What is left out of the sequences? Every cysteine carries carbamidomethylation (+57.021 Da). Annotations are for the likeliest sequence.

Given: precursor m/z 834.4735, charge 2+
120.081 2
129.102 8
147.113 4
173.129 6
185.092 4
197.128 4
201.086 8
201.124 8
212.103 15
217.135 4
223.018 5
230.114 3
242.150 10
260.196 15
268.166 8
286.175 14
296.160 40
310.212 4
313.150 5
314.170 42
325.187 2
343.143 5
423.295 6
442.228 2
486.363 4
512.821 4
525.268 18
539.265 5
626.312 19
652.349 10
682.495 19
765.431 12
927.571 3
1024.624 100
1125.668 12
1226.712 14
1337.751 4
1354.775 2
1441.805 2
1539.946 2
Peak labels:
147.113: y(1)
260.196: y(2)
486.363: y(4)
682.495: y(6)
927.571: y(9)
1024.624: y(10)
512.821: y(10)^2+
1125.668: y(11)
1226.712: y(12)
1354.775: y(13)
201.086: b(2)
314.170: b(3)
442.228: b(4)
129.102: y(1)-H2O
1337.751: y(13)-NH3
296.160: b(3)-H2O
525.268: b(5)-H2O
626.312: b(6)-H2O
286.175: a(3)
173.129: int SI-CO
197.128: int PV
201.124: int SI
212.103: int PGG
230.114: int QT
242.150: int IQ
310.212: int PVL
313.150: int TPGG
343.143: int PGGM
423.295: int PVLI
539.265: int PGGMPV
Rank 1: (ac)-ASIQTTPGGMPVLILK (confidence 99%)
Modified residues: acetylation on the N-terminus | Chemical formula: C75H130N18O22S | Calculated monoisotopic mass: 1666.9328 Da | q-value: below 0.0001 | Protein match: Archaeal thermosome (ths5, A0A060HJE7) | Location: 2-17 | Organism: Nitrososphaera viennensis | Observed mass: 1666.932 Da

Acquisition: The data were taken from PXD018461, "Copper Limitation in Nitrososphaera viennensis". Organism of origin: Nitrososphaera viennensis EN76. Conditions of this sample: strain: EN76; material: cells; treatment: copper limitation (TETA chelator); time: 13 days; extract: TRIzol protein extract. Enzyme: trypsin. Tandem mass spectra were obtained on Q Exactive Plus. Multiply charged fragments may be listed at their singly charged m/z, since the data were charge-deconvoluted.